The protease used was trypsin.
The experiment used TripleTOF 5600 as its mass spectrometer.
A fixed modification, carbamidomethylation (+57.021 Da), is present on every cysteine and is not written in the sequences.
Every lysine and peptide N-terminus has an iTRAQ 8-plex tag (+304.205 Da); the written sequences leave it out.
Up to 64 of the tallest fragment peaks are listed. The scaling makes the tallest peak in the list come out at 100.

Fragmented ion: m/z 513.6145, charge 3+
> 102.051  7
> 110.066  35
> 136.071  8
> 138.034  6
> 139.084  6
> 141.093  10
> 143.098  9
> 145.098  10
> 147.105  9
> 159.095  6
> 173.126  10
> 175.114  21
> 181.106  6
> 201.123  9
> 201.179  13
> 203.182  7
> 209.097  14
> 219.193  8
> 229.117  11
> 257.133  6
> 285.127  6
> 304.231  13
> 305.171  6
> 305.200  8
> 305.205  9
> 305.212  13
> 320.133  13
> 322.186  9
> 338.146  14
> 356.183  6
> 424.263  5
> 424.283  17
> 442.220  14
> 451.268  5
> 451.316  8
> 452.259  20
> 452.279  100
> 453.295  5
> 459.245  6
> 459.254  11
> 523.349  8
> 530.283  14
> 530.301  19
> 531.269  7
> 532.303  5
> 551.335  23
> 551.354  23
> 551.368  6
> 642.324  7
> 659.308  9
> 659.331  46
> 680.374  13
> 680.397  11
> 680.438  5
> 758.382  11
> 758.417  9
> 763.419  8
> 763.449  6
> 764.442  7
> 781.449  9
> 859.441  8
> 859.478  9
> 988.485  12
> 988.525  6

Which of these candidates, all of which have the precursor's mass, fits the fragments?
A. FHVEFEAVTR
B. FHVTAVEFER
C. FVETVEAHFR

C, namely FVETVEAHFR. For the b and y ions, the match counts are 1 for A, 1 for B and 11 for C.

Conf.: very high
Ions assigned:
ion	m/z
b1	452.279
y5	659.331
b2	551.354
a1	424.283
internal EAH	338.146
y4	530.283
y3-NH3	442.220
internal EAH-H2O	320.133
cleaved tag	305.212
y8	988.485
b3	680.397
y6	758.382
y2	322.186
b4	781.449
y7	859.441
a2	523.349
b4-H2O	763.419
y3	459.245
y4-NH3++	257.133